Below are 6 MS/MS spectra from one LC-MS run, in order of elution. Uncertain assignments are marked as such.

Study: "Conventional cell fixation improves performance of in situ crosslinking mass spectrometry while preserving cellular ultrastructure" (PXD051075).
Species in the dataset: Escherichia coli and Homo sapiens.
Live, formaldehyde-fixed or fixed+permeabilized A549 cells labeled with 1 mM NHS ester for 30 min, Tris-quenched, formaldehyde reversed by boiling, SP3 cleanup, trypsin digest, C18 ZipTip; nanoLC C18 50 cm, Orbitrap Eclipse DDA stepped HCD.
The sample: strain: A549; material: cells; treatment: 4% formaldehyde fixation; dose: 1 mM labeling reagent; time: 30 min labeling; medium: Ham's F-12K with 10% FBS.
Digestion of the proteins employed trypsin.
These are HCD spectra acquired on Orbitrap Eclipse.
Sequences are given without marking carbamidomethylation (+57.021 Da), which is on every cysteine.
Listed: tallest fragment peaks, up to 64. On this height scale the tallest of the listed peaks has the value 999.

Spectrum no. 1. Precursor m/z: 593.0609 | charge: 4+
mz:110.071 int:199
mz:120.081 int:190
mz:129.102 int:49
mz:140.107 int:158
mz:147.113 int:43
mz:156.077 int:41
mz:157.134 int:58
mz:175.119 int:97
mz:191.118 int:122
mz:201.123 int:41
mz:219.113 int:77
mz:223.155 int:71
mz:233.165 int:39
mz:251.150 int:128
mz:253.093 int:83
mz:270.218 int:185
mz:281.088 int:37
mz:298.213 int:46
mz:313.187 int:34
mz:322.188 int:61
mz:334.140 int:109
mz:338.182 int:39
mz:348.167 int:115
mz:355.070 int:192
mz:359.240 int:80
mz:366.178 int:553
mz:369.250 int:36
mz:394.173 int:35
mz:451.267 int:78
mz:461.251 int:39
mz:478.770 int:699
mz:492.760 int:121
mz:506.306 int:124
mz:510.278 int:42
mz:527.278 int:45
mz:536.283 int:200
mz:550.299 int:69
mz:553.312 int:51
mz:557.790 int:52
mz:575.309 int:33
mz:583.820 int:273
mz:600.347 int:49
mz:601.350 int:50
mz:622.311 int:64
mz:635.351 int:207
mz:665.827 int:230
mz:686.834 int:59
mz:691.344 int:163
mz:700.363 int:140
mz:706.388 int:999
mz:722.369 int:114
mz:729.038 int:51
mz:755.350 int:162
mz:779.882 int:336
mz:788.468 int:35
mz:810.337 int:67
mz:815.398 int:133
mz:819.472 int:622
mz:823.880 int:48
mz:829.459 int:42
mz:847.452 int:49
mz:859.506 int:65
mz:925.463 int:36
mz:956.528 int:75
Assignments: 147.113 = y1, 700.363 = y6, 755.350 = y13++, 823.880 = y14++, 691.344 = y18+++, 729.038 = y19+++, 298.213 = b2, 369.250 = b3, 129.102 = y1-H2O, 157.134 = a1, 270.218 = a2, 110.071 = H immonium
Candidates:
- K(prop)LALQLHPDRNPDDPQAQEK	tentative, 40%

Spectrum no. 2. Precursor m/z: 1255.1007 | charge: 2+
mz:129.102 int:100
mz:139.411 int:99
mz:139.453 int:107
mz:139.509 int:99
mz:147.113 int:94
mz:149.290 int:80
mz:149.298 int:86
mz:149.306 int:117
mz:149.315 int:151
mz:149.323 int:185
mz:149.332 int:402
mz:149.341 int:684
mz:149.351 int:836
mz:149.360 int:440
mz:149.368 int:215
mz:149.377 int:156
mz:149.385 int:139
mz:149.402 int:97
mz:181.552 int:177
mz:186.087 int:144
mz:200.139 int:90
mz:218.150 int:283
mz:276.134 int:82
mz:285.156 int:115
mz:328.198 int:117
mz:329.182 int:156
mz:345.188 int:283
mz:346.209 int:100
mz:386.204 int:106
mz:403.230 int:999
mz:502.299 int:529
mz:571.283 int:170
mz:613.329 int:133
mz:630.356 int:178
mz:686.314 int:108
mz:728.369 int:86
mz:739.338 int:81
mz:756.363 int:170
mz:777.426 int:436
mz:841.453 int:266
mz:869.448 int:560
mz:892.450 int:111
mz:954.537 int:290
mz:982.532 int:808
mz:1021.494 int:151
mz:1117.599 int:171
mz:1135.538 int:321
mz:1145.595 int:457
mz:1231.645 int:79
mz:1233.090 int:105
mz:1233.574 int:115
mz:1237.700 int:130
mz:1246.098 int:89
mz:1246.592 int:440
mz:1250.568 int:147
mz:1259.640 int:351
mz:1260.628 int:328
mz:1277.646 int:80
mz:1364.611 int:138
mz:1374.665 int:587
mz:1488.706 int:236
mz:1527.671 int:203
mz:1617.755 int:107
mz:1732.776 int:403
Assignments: 147.113 = y1, 218.150 = y2, 346.209 = y3, 403.230 = y4, 502.299 = y5, 630.356 = y6, 777.426 = y7, 892.450 = y8, 1021.494 = y9, 1135.538 = y10, 1250.568 = y11, 1364.611 = y12, 1527.671 = y13, 345.188 = b3, 571.283 = b5, 756.363 = b7, 869.448 = b8, 982.532 = b9, 1145.595 = b10, 1259.640 = b11, 1374.665 = b12, 1488.706 = b13, 1617.755 = b14, 1732.776 = b15, 129.102 = y1-H2O, 200.139 = y2-H2O, 328.198 = y3-H2O, 329.182 = y3-NH3, 386.204 = y4-NH3, 613.329 = y6-NH3, 739.338 = b7-NH3, 728.369 = a7, 841.453 = a8, 954.537 = a9, 1117.599 = a10, 1231.645 = a11, 1246.098 = prec-H2O++, 1246.592 = prec-NH3++, 186.087 = internal NA, 276.134 = internal FQ, 285.156 = internal QVG
Candidates:
- TSRPENAIIYNN(deam)NEDFQVGQAK	good, 95%
Explained intensity: 68%
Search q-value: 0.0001

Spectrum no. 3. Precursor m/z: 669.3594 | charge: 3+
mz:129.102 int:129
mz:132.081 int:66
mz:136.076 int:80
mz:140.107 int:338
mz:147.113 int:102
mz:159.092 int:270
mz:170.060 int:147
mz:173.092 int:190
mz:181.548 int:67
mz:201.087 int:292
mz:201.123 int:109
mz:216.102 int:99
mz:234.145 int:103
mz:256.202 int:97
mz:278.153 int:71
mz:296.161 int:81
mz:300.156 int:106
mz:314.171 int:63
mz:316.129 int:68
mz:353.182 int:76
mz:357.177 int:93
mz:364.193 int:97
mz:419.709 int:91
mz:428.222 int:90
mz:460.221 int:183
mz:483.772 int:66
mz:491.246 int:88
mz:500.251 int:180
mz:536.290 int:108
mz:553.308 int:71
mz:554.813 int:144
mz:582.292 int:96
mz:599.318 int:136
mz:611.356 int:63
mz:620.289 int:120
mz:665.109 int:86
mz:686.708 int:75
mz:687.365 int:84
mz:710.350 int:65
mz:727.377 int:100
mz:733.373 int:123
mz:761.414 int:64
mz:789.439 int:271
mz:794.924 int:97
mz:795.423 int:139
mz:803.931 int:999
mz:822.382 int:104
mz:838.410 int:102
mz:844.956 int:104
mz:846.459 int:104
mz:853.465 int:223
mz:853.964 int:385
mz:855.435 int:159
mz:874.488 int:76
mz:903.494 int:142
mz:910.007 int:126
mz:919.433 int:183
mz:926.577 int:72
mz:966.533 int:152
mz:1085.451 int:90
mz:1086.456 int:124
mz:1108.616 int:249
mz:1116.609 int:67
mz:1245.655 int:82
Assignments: 147.113 = y1, 278.153 = y2, 1108.616 = y9, 554.813 = y9++, 611.356 = y10++, 789.439 = y13++, 853.964 = y14++, 903.494 = y15++, 201.087 = b2, 300.156 = b3, 129.102 = y1-H2O, 844.956 = y14-H2O++, 173.092 = a2, 357.177 = internal GK(prop)D
Candidates:
- AEVEGK(prop)DLPEHAVLK(prop)MK	tentative, 40%

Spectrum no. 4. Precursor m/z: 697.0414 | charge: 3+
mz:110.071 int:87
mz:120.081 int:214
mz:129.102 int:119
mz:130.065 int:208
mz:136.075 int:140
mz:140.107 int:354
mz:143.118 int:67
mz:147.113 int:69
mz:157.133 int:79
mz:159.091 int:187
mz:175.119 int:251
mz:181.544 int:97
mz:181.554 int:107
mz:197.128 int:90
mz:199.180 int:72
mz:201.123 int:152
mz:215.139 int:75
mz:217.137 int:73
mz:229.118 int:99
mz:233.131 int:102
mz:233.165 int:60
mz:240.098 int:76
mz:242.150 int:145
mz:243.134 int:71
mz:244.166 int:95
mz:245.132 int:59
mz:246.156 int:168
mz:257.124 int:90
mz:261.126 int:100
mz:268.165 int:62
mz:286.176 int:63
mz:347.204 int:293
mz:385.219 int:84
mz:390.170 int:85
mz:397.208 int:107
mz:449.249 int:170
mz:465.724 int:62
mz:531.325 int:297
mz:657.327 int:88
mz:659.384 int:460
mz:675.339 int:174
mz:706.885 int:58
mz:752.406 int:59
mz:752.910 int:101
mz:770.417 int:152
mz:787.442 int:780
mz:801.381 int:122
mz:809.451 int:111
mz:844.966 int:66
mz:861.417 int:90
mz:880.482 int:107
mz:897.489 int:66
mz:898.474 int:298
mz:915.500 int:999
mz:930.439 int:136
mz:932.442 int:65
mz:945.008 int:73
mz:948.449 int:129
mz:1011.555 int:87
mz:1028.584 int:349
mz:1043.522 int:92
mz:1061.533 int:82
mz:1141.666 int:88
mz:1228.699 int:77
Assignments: 175.119 = y1, 246.156 = y2, 347.204 = y3, 531.325 = y4, 659.384 = y5, 787.442 = y6, 915.500 = y7, 1028.584 = y8, 1141.666 = y9, 1228.699 = y10, 261.126 = b2, 390.170 = b3, 675.339 = b5, 861.417 = b6, 948.449 = b7, 1061.533 = b8, 770.417 = y6-NH3, 385.219 = y6-H2O++, 897.489 = y7-H2O, 898.474 = y7-NH3, 449.249 = y7-H2O++, 1011.555 = y8-NH3, 197.128 = b2-CH4SO, 657.327 = b5-H2O, 930.439 = b7-H2O, 465.724 = b7-H2O++, 1043.522 = b8-H2O, 233.131 = a2, 201.123 = internal SL, 215.139 = internal LE-CO, 242.150 = internal LQ, 243.134 = internal LE, 257.124 = internal QQ, 268.165 = internal TK(prop)-H2O, 286.176 = internal TK(prop), 159.091 = W immonium
Candidates:
- M(ox)LETK(prop)WSLLQQQK(prop)TAR	good, 90%
Explained intensity: 69%
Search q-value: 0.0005

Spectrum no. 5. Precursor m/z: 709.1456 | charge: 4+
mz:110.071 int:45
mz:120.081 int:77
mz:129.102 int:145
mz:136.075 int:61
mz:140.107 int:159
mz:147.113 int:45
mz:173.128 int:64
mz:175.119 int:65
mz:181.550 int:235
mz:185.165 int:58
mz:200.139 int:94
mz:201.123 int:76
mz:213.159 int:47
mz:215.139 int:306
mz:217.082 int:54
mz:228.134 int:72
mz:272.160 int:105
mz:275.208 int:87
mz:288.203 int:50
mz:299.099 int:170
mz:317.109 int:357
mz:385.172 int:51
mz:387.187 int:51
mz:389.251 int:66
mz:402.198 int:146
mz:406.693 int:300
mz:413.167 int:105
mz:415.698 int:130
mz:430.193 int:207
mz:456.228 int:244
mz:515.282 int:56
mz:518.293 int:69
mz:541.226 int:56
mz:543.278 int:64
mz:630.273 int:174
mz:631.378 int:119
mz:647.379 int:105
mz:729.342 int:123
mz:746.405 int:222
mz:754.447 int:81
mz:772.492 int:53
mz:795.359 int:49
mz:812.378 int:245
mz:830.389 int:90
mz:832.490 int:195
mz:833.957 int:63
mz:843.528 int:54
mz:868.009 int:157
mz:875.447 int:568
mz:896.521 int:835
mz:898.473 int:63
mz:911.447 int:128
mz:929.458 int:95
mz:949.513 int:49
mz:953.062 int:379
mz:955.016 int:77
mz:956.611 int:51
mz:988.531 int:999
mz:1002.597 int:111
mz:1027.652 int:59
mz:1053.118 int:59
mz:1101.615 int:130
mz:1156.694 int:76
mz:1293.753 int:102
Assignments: 147.113 = y1, 275.208 = y2, 772.492 = y7, 843.528 = y8, 956.611 = y9, 1027.652 = y10, 1156.694 = y11, 1293.753 = y12, 647.379 = y12++, 754.447 = y14++, 832.490 = y16++, 868.009 = y17++, 896.521 = y18++, 953.062 = y19++, 1002.597 = y20++, 1053.118 = y21++, 272.160 = b2, 387.187 = b3, 630.273 = b5, 729.342 = b6, 830.389 = b7, 415.698 = b7++, 929.458 = b8, 129.102 = y1-H2O, 812.378 = b7-H2O, 406.693 = b7-H2O++, 911.447 = b8-H2O, 456.228 = b8-H2O++, 173.128 = internal VT-CO, 185.165 = internal VI-CO, 200.139 = internal QV-CO, 201.123 = internal VT, 213.159 = internal VI, 215.139 = internal TL, 228.134 = internal QV, 110.071 = H immonium
Candidates:
- SK(prop)DDQVTVIGAGVTLHEALAAAELLKK	good, 85%
Explained intensity: 53%
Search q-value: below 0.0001

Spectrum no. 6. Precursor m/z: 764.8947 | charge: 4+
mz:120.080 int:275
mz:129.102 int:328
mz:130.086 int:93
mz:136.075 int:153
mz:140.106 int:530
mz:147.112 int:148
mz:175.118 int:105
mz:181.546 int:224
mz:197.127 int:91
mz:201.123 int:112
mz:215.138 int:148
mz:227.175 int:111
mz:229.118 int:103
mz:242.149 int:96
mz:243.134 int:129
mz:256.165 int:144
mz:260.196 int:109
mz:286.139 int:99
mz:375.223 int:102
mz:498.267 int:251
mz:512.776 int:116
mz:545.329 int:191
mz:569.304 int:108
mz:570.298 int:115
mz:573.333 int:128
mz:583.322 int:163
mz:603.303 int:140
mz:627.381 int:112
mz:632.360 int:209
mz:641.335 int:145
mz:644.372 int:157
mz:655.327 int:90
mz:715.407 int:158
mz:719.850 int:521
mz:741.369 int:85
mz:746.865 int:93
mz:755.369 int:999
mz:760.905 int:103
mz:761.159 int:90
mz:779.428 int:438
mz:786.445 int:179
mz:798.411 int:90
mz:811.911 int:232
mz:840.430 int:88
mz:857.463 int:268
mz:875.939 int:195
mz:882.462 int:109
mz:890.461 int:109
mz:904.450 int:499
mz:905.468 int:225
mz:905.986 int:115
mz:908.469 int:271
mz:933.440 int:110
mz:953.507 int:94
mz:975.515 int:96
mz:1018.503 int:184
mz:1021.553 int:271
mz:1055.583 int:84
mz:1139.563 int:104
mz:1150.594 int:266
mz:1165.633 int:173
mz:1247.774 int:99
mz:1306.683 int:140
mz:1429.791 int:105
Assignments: 147.112 = y1, 260.196 = y2, 375.223 = y3, 545.329 = y5, 632.360 = y6, 779.428 = y7, 908.469 = y8, 1021.553 = y9, 1150.594 = y10, 1306.683 = y12, 655.327 = b11++, 719.850 = b12++, 755.369 = b13++, 811.911 = b14++, 875.939 = b15++, 904.450 = b16++, 603.303 = b16+++, 1018.503 = b18++, 129.102 = y1-H2O, 130.086 = y1-NH3, 890.461 = y8-H2O, 197.127 = internal TL-H2O, 201.123 = internal SI, 215.138 = internal TL, 229.118 = internal VE, 242.149 = internal LQ, 243.134 = internal EL, 286.139 = internal GVE, 120.080 = F immonium, 136.075 = Y immonium
Candidates:
- K(prop)SISHYHETLGEALQGVELEFSGLDIK	fair, 70%
- (prop)-KSISHYHETLGEALQGVELEFSGLDIK	speculative, 10%
These differ only in where the modification sits.